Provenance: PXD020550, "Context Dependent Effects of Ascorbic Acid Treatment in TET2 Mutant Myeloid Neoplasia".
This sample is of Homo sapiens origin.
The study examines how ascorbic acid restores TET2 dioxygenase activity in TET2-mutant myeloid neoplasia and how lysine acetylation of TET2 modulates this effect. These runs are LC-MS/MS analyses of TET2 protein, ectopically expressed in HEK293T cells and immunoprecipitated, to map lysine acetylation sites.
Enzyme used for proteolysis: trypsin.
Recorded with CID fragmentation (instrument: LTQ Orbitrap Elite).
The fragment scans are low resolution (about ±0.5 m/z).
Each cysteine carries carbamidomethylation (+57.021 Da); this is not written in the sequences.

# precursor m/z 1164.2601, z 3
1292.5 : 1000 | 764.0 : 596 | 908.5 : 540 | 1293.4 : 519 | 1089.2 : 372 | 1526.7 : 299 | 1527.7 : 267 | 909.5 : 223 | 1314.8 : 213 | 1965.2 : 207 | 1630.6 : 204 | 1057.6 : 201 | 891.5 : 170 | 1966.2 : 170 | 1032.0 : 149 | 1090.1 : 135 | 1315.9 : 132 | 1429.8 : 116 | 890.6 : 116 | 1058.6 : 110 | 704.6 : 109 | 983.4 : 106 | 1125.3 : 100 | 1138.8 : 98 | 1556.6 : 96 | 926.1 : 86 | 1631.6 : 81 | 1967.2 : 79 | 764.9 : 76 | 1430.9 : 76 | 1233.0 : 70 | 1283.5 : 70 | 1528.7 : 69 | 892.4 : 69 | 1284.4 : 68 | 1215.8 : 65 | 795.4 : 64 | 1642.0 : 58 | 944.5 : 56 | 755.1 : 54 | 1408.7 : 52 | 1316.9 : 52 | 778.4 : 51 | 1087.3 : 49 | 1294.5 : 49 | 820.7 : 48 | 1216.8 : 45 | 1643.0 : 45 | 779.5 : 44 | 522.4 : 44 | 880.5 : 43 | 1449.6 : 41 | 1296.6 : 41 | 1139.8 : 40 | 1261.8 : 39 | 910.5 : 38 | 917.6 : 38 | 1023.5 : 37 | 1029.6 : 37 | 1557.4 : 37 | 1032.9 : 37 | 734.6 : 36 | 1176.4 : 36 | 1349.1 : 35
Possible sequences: {"LIAGPAANSLPPIVDPDPLIPCDLM(+15.99)DGRDAFLT": "good, 90%"}
Theoretical neutral mass: 3489.7524 Da; Precursor error: +1.7 ppm; Explained intensity: 66%; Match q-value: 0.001; Protein match: Histone acetyltransferase p300 (EP300, Q09472); Protein's organism: Homo sapiens; Precursor neutral mass: 3489.758 Da; Residues the ladder does not order: L1-S9, P11-I13, P18-L19, P21-A30, F31-T33
Fragment annotation: 764.0 (b16^2) | 778.4 (b9-NH3) | 795.4 (b9) | 820.7 (y14^2) | 880.5 (a10) | 890.6 (b10-H2O) | 891.5 (b10-NH3) | 892.4 (b10-NH3 isotope) | 908.5 (b10) | 909.5 (b10 isotope) | 917.6 (b19-H2O^2) | 983.4 (b20^2 or y17^2) | 1023.5 (y9-H2O) | 1032.0 (b21^2 or y18^2) | 1089.2 (y19^2) | 1138.8 (y20^2) | 1215.8 (b13) | 1292.5 (y23^2) | 1314.8 (b14) | 1315.9 (b14 isotope) | 1429.8 (b15) | 1430.9 (b15 isotope) | 1526.7 (y13) | 1527.7 (y13 isotope) | 1556.6 (b30^2) | 1642.0 (b17) | 1643.0 (b17 isotope) | 1965.2 (b20) | 1966.2 (b20 isotope)